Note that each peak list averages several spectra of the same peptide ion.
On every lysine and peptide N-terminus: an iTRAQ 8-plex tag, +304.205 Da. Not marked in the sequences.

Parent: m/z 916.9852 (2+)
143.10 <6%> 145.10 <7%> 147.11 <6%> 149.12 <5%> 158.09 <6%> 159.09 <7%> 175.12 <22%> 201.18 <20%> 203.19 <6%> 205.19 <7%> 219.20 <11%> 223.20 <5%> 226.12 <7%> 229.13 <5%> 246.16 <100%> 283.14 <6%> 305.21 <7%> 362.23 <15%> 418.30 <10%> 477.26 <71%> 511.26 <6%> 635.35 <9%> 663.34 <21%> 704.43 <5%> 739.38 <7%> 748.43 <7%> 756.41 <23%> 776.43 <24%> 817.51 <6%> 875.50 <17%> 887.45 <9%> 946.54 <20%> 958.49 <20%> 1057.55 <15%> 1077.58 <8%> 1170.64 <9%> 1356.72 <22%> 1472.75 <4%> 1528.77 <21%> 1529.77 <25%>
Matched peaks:
- 175.12: y1 +R
- 246.16: y2 +A
- 756.41: y7
- 887.45: y8 +M
- 958.49: y9 +A
- 1057.55: y10 +V
- 1170.64: y11 +L
- 1356.72: y12 +W
- 362.23: b1 +G
- 477.26: b2 +D
- 663.34: b3 +W
- 776.43: b4 +L
- 875.50: b5 +V
- 946.54: b6 +A
- 1077.58: b7 +M
- 158.09: y1-NH3
- 229.13: y2-NH3
- 739.38: y7-NH3
- 635.35: a3
- 748.43: a4
- 226.12: internal PQ
- 283.14: internal PQG
- 511.26: internal PQGLD
- 159.09: Imm-W
- 305.21: tag ion
Ranked matches:
#1 GDWLVAMPQGLDAR	99%
Mods: only the fixed ones
Share of listed intensity explained: 76%
Source protein: Probable acrylyl-CoA reductase AcuI (acuI, P26646)
Position in protein: 106-119
Organism: Escherichia coli
Residues whose order the peaks leave open: P8-D12

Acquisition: The sample was obtained from Escherichia coli. MS2 fragmentation method: HCD.